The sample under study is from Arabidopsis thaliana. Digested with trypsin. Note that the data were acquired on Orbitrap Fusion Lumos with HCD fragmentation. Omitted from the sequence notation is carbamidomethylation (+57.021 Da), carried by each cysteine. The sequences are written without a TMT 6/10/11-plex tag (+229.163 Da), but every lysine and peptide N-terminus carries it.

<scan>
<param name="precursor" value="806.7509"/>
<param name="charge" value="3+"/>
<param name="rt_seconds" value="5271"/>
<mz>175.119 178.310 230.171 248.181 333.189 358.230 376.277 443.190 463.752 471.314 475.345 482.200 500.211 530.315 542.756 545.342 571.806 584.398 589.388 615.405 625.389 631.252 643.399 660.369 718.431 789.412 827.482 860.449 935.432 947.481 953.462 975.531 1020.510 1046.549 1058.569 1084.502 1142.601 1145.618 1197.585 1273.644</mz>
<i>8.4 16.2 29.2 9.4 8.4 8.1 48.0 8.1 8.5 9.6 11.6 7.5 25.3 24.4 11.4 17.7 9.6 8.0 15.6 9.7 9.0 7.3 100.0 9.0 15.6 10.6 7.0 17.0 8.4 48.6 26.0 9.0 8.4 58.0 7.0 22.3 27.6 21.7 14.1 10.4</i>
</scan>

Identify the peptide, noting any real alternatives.
- AQTIPSGSGGGMVVSAEDLVASR - very likely

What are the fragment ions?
{"175.119": "y1+", "230.171": "whole tag", "333.189": "y3+", "443.190": "PSGSGG internal", "530.315": "b3+", "545.342": "y5+", "615.405": "a4+", "625.389": "b4-H2O+", "643.399": "b4+", "660.369": "y6+", "789.412": "y7+", "827.482": "b6+", "860.449": "y8+", "947.481": "y9+", "1046.549": "y10+", "1142.601": "b11+", "1145.618": "y11+", "1273.644": "b12+"}
Probable co-eluting peptide: LM[Oxidation]EYGNMLVM[Oxidation]EQENVK (3+, m/z 806.74): y1+ 376.277, y2+ 475.345, y3+ 589.388, y4+ 718.431, b6+ 953.462, y6+ 975.531, b7+ 1084.502, b8+ 1197.585